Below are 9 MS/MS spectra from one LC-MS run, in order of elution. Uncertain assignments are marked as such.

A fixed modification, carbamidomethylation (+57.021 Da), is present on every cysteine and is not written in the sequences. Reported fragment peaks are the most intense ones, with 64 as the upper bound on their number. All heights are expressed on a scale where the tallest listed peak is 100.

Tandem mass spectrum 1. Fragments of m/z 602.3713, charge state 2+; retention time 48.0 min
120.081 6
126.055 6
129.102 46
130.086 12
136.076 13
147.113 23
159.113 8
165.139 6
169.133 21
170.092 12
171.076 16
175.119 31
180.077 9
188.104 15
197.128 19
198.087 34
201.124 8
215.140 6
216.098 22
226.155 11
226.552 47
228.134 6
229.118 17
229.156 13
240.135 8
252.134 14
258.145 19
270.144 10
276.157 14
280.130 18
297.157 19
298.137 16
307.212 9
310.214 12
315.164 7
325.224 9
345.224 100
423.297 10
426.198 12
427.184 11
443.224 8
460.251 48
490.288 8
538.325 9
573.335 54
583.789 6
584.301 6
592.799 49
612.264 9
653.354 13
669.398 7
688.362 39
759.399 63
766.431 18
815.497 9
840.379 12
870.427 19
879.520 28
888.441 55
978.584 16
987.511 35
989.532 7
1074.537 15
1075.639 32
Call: KPVILYTIEK
Chance of being right: 0.99
Theoretical neutral mass: 1202.7275 Da | From protein: Glucose-1-phosphate thymidylyltransferase (CBS1_06870, A0ABX5QT57) | Location: 31-40
Interpreted peaks:
129.102: y1-H2O+
130.086: y1-NH3+
136.076: imm(Y)
147.113: y1+
226.155: b2+
258.145: y2-H2O+
276.157: y2+
307.212: b3-H2O+
325.224: b3+
490.288: y4+
538.325: y9++
653.354: y5+
766.431: y6+
815.497: b7+
879.520: y7+
978.584: y8+
1075.639: y9+

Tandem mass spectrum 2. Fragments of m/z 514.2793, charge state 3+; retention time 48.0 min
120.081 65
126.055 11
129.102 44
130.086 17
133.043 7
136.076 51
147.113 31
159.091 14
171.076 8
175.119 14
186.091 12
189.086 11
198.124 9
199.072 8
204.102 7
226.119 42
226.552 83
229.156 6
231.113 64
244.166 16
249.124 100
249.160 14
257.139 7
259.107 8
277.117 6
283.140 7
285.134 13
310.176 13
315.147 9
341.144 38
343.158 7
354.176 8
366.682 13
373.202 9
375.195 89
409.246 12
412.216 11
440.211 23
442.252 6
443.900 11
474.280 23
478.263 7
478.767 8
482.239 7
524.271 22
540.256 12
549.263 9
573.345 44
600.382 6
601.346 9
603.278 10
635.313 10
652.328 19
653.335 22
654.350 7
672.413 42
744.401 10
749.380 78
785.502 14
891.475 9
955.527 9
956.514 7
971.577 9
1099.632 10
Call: ESPQGAWIVVNGKR
Chance of being right: 0.90
Theoretical neutral mass: 1539.8158 Da | From protein: 8-amino-7-ketopelargonate synthase (CBS1_05690, A0ABX5QS44) | Location: 27-40
Interpreted peaks:
159.091: imm(W)
175.119: y1+
189.086: a2+
199.072: b2-H2O+
442.252: y12+++
474.280: y4+
573.345: y5+
672.413: y6+
785.502: y7+
971.577: y8+
1099.632: y10+

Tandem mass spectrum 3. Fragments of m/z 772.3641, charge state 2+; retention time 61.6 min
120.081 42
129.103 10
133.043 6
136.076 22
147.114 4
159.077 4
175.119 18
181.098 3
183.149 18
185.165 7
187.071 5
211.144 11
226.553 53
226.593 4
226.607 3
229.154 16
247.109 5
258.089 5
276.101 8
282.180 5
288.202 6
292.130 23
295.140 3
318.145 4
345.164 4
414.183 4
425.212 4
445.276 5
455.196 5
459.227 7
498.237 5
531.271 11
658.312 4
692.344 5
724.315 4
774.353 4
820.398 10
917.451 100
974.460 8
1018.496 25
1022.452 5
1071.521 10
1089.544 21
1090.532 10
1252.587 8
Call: SGFYATPGAGMSEIR
Chance of being right: 0.99
Theoretical neutral mass: 1542.7137 Da | From protein: Aminotransferase (CBS1_05355, A0ABX5QRW2) | Location: 357-371
Interpreted peaks:
120.081: imm(F)
136.076: imm(Y)
175.119: y1+
258.089: internal GMS-H2O
276.101: internal GMS
288.202: y2+
292.130: b3+
414.183: internal PGAGM
455.196: b4+
459.227: y9++
692.344: y6+
820.398: y8+
917.451: y9+
1018.496: y10+
1022.452: b11-H2O+
1071.521: y11-H2O+
1089.544: y11+
1252.587: y12+

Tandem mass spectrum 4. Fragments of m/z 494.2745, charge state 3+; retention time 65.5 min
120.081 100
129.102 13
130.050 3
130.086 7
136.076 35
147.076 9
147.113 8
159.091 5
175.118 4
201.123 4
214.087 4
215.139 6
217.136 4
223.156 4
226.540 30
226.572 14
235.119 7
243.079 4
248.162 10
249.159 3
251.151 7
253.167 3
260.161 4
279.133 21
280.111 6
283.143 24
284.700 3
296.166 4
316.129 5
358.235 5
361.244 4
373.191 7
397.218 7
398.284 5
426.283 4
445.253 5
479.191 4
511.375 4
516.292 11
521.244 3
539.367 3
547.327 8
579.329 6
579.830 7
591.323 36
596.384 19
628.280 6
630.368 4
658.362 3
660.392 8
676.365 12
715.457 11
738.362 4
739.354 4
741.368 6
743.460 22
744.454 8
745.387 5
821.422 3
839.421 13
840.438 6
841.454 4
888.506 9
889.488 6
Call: LRGVIGFM[Oxidation]PPHLQ
Chance of being right: 0.99
Theoretical neutral mass: 1479.8020 Da | From protein: M42 family peptidase (CBS1_04255, A0ABX5QRF8) | Location: 113-125
Interpreted peaks:
120.081: imm(F)
130.050: y1-NH3+
147.076: y1+
253.167: b2-NH3+
260.161: y2+
296.166: y5++
397.218: y3+
398.284: a4+
426.283: b4+
445.253: internal PPHL
511.375: a5+
539.367: b5+
591.323: y5+
596.384: b6+
715.457: a7+
738.362: y6+
743.460: b7+

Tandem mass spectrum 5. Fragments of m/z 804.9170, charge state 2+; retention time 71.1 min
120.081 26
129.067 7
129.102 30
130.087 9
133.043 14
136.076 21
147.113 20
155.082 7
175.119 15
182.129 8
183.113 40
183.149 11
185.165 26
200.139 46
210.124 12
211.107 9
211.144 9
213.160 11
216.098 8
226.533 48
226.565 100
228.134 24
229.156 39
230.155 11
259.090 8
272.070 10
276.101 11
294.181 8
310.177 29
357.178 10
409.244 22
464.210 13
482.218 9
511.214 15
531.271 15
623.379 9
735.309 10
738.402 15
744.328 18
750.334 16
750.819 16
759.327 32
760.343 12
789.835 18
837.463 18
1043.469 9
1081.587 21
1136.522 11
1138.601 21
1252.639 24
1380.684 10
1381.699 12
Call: QVENGPFVDTIVYK
Chance of being right: 0.99
Theoretical neutral mass: 1607.8195 Da | From protein: ABC transporter substrate-binding protein (CBS1_04840, A0ABX5QRL8) | Location: 258-271
Interpreted peaks:
120.081: imm(F)
129.102: y1-H2O+
130.087: y1-NH3+
136.076: imm(Y)
147.113: y1+
200.139: a2+
210.124: b2-H2O+
211.107: b2-NH3+
228.134: b2+
310.177: y2+
357.178: b3+
409.244: y3+
511.214: b5-NH3+
623.379: y5+
738.402: y6+
837.463: y7+
1081.587: y9+
1138.601: y10+
1252.639: y11+
1381.699: y12+

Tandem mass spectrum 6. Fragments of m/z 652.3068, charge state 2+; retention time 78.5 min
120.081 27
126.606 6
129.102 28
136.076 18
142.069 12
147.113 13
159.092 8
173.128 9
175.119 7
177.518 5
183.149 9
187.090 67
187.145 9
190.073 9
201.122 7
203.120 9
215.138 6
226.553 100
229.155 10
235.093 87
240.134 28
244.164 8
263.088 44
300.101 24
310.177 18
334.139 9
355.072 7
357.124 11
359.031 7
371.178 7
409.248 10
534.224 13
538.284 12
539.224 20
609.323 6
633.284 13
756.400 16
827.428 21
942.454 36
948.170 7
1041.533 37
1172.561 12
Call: MMVN[Deamidated]AFAEVYK
Chance of being right: 0.99
Theoretical neutral mass: 1302.5988 Da | From protein: Glutamate dehydrogenase (CBS1_04315, A0ABX5QRC7) | Location: 384-394
Interpreted peaks:
120.081: imm(F)
129.102: y1-H2O+
136.076: imm(Y)
147.113: y1+
235.093: a2+
263.088: b2+
310.177: y2+
334.139: internal N[Deamidated]AF
409.248: y3+
538.284: y4+
609.323: y5+
756.400: y6+
827.428: y7+
942.454: y8+
1041.533: y9+
1172.561: y10+

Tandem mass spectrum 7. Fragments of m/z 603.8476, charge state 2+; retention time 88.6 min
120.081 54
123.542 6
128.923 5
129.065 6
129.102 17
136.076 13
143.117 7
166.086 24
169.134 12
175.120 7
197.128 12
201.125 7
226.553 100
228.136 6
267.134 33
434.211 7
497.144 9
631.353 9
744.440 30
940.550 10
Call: KVNFAALPVTF
Chance of being right: 0.90
Theoretical neutral mass: 1205.6808 Da | From protein: ABC transporter substrate-binding protein (CBS1_09560, A0AAE5XD45) | Location: 71-81
Interpreted peaks:
120.081: imm(F)
166.086: y1+
169.134: internal PV-CO
197.128: internal PV
201.125: internal VT
267.134: y2+
631.353: b6+
744.440: b7+

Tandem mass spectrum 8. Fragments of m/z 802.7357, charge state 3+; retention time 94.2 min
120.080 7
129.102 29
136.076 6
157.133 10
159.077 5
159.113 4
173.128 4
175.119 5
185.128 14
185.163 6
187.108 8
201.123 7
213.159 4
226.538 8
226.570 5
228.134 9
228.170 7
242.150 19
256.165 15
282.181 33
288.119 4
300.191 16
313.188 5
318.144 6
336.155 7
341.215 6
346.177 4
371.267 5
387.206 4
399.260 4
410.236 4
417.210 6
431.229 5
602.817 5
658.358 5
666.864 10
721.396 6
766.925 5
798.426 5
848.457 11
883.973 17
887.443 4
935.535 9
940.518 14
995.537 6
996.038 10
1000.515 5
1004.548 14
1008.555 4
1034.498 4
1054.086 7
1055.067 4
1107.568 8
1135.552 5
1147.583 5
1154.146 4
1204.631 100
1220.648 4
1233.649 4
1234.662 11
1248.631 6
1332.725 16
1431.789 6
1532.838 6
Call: SAELLESIMNKDEFPFLEHR picked at isotope +1
Chance of being right: 0.35
Could also be: MSLQFSNGSRHVCLRSGAGSVR 0.20
The fragments do not clearly separate these candidates.
Interpreted peaks (best match):
120.080: imm(F)
159.077: b2+
175.119: y1+
288.119: b3+
798.426: y6+

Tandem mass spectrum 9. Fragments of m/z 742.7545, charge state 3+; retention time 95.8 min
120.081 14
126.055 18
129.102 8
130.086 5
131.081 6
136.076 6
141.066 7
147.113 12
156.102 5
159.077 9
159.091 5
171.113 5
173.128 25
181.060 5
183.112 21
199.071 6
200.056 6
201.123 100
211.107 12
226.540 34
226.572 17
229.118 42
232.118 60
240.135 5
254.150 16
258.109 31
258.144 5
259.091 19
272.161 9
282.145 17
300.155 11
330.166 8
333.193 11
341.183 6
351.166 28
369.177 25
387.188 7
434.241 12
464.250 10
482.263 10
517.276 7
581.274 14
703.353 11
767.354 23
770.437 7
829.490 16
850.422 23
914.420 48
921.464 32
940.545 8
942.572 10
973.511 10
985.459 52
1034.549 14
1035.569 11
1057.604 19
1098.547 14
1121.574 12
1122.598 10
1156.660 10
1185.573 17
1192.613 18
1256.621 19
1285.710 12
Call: KALNTELIGLSIDQVFSHIK
Chance of being right: 0.60
Interpreted peaks:
120.081: imm(F)
129.102: y1-H2O+
130.086: y1-NH3+
147.113: y1+
183.112: b2-NH3+
770.437: b7+
940.545: b9+
973.511: y8+

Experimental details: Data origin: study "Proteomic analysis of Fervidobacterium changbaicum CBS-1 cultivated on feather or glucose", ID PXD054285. This sample is of Fervidobacterium changbaicum origin. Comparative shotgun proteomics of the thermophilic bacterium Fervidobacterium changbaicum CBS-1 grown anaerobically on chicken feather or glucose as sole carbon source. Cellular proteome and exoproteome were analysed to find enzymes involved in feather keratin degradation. Sample conditions: strain: CBS-1; genome: CP026721. Proteins were digested with trypsin. Measured on Orbitrap Exploris 480.